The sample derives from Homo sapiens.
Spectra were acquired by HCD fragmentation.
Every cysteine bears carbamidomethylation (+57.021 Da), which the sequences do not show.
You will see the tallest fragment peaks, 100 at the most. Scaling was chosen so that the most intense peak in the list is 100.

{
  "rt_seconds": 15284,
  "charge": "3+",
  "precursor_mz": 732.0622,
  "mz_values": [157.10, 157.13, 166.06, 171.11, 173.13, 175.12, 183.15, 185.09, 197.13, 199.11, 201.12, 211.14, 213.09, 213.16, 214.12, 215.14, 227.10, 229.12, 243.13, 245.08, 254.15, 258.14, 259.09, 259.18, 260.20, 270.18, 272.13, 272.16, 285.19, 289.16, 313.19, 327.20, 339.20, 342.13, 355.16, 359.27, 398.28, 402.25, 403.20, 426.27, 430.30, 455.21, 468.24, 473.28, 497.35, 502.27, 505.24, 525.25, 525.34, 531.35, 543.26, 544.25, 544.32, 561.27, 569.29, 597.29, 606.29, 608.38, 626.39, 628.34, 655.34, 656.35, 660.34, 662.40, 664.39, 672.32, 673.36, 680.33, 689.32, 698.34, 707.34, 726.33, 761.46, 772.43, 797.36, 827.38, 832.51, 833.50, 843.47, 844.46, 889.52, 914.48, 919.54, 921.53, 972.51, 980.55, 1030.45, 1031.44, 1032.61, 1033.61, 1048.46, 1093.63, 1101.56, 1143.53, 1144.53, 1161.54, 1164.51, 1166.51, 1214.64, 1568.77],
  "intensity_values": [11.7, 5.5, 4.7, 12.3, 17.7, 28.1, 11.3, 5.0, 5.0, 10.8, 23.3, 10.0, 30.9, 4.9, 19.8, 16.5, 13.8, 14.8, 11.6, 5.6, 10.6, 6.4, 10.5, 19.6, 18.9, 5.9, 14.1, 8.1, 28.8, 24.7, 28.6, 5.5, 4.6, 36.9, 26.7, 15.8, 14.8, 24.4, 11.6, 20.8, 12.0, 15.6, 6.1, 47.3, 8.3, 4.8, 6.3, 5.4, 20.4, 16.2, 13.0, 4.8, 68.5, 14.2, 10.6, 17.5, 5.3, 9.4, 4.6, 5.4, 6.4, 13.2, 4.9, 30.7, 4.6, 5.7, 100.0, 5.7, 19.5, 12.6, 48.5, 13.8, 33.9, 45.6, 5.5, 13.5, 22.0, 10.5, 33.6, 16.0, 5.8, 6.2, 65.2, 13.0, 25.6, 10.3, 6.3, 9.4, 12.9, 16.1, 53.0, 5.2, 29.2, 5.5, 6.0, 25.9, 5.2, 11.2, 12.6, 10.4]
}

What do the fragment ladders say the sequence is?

A neutral mass of 2193.165 Da follows from the precursor at m/z 732.0622 with charge 3+.

y fragments, read from the C-terminus, starting with one water and one proton (19.018):
y1 175.12: +156.10 = R
y2 289.16: +114.04 = N
y3 402.25: +113.09 = L/I
y4 473.28: +71.03 = A
y5 544.32: +71.04 = A
y6 673.36: +129.04 = E
y7 772.43: +99.07 = V
y8 843.47: +71.04 = A
y9 972.51: +129.04 = E
y10 1101.56: +129.05 = E
y11 1214.64: +113.08 = L/I
Spacing between the final y ion and MH+: 979.53 = a gap that this step does not resolve

From the N-terminus, the b series, with one proton (1.007) as its origin:
b? 157.10: +156.09 = a gap, perhaps R, or G + V
b? 214.12: +57.02 = G
b? 313.19: +99.07 = V
b? 426.27: +113.08 = L/I
b? 525.34: +99.07 = V
b? 626.39: +101.05 = T
b? 980.55: +354.16 = a gap that this step does not resolve
b? 1093.63: +113.08 = L/I

Reading, N- to C-terminus: [gap 156.09]GVLVT[gap 354.16]LEEAVEAALNR (unresolved stretches are given as masses). Any L could be I.

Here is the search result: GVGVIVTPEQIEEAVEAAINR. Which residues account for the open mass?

GV accounts for the 156.09 gap (calc. 156.090).
PEQ accounts for the 354.16 gap (calc. 354.154).
Total: 2193.164 Da calculated, 2193.165 Da from the precursor.

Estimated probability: 99%
Peak labels: 673.36 = y6+, 544.32 = y5+, 473.28 = y4+, 772.43 = y7+, 843.47 = y8+, 1101.56 = y10+, 285.19 = a4+, 313.19 = b4+, 175.12 = y1+, 355.16 = internal PEQ, 972.51 = y9+, 289.16 = y2+, 402.25 = y3+, 426.27 = b5+, 525.34 = b6+, 214.12 = b3+, 597.29 = internal PEQIE, 398.28 = a5+, 272.13 = y2-NH3+, 726.33 = internal PEQIEE, 1214.64 = y11+, 157.10 = b2+, 980.55 = b10+, 608.38 = b7-H2O+, 497.35 = a6+, 468.24 = internal PEQI, 270.18 = internal GVI, 1093.63 = b11+, 626.39 = b7+